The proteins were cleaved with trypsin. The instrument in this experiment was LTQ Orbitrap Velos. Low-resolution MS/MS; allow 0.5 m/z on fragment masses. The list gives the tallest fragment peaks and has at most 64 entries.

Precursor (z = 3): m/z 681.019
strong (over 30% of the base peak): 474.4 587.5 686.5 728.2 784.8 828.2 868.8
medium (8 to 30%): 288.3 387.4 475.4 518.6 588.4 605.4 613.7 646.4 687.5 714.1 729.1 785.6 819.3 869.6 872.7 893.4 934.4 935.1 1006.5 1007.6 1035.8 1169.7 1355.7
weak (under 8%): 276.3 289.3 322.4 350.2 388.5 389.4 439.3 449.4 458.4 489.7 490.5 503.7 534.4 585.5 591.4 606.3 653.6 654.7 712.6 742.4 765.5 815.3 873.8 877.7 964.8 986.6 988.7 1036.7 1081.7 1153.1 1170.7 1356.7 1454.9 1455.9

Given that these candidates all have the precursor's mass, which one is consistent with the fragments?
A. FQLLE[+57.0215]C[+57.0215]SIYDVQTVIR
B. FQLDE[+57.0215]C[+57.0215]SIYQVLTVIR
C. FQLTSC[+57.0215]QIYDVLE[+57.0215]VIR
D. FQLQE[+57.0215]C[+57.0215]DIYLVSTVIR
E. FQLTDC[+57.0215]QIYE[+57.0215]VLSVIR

Pick E, FQLTDC[+57.0215]QIYE[+57.0215]VLSVIR.

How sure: 90%
Interpreted peaks: b11^2 728.2; y4 474.4; y5 587.5; b12^2 784.8; b14-18^2 868.8; b13^2 828.2; y6 686.5; b15^2 934.4; y3 387.4; b8 1006.5; y8^2 518.6; y5 isotope 588.4; y4 isotope 475.4; b5 605.4; y2 288.3; b9 1169.7; b10 1355.7; y7 872.7; y8 1035.8; b7 893.4; b8 isotope 1007.6; y6 isotope 687.5; b10 isotope 1356.7; b9 isotope 1170.7; y8 isotope 1036.7; b14^2 877.7; b9^2 585.5; y7 isotope 873.8; b5 isotope 606.3; b3 389.4; b6 765.5; b2 276.3; y3 isotope 388.5